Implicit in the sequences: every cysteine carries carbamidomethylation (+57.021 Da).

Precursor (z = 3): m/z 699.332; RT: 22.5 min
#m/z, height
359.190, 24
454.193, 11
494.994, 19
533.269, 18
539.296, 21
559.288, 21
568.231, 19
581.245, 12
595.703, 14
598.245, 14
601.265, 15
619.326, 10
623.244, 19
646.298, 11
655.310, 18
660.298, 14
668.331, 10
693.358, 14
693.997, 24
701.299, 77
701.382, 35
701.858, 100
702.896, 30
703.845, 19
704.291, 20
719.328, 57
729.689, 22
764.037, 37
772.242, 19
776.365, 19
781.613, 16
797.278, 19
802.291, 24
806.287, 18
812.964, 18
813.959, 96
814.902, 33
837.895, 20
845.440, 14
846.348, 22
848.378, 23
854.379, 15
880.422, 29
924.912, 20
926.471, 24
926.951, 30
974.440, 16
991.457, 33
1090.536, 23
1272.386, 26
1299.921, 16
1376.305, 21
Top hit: NEDKETEKIESSSLEETK
Conf.: highly likely
PTMs: none
Cleavages seen: 6 of 17
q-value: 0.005
Residues whose order the peaks leave open: N1-E2, D3-E7, I9-E10, L14-E16, T17-K18
Explained peaks: 359.19 y3-18, 598.25 b5-18, 619.33 y5, 776.37 y7-17, 846.35 b7, 880.42 y8, 924.91 b16^2+, 926.95 y16^2+, 974.44 b8

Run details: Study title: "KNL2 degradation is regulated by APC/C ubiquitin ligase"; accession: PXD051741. Organism: Arabidopsis thaliana. Proteins were cut into peptides with trypsin. The instrument was maXis.